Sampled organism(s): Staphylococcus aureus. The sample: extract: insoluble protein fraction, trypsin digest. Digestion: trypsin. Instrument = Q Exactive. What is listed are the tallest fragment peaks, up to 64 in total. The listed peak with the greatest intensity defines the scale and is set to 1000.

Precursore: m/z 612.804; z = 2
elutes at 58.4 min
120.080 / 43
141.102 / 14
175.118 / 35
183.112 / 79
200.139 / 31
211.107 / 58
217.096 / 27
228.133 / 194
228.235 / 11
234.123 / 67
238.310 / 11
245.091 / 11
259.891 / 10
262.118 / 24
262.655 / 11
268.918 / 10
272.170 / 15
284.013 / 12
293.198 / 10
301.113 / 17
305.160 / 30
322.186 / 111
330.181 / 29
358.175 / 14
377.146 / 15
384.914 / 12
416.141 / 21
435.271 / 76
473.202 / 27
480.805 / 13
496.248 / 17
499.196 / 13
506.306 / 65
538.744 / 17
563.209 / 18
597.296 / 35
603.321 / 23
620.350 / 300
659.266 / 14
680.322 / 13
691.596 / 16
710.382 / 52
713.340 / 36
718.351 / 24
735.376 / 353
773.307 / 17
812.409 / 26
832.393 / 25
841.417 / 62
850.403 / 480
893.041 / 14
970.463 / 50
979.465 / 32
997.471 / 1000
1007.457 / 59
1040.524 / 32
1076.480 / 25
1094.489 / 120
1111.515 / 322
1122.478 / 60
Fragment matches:
175.118	y1
322.186	y2
435.271	y3
506.306	y4
620.350	y5
735.376	y6
850.403	y7
997.471	y8
1111.515	y9
228.133	b2
305.160	y2-NH3
603.321	y5-NH3
718.351	y6-NH3
832.393	y7-H2O
979.465	y8-H2O
1094.489	y9-NH3
211.107	b2-NH3
358.175	b3-NH3
473.202	b4-NH3
773.307	b7-NH3
200.139	a2
234.123	int NF-CO
262.118	int NF
301.113	int DNA
377.146	int NFD
416.141	int DDNA
120.080	immonium F
Rank 1: INFDDNALFR (99%)
Modifications: none
Chemical formula: C55H81N15O17
Theoretical neutral mass: 1223.5935 Da
Matched intensity: 81%
Measured neutral mass: 1223.593 Da
Residues whose order the peaks leave open: none
Probable co-eluting peptide: AAIEMLTSSFR, 2+, precursor 613.32. Ions: y4 496.248, y5 597.296, y6 710.382, y7 841.417, y8 970.463